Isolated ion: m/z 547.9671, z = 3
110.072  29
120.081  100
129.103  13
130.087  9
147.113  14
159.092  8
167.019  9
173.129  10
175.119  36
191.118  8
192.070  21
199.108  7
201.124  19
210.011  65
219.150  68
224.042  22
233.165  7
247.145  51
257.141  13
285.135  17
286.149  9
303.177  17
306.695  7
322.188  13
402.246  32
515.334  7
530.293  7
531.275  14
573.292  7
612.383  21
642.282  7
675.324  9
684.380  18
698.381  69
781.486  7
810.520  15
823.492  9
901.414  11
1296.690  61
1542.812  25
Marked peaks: y1 (175.119), y3 (303.177), y4 (402.246), y5 (515.334), y6 (612.383), y6^2 (306.695), y12 (1296.690), y13^2 (698.381), y14 (1542.812), b2 (247.145), y3-NH3 (286.149), a2 (219.150), F immonium (120.081)
Shortlist:
1. VFVAMRDPNPLVAGR, 99%
Formula: C73H120N22O19S
Precursor error: -1.6 ppm
Share of listed intensity explained: 57%
Bonds covered: 8 of 14
Measured neutral mass: 1640.879 Da

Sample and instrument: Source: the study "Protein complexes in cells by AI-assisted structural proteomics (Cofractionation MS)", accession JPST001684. The material is from Bacillus subtilis subsp. subtilis str. 168. Experimental condition: strain: 168. The peptides come from proteins digested with trypsin. Instrument used: Q Exactive.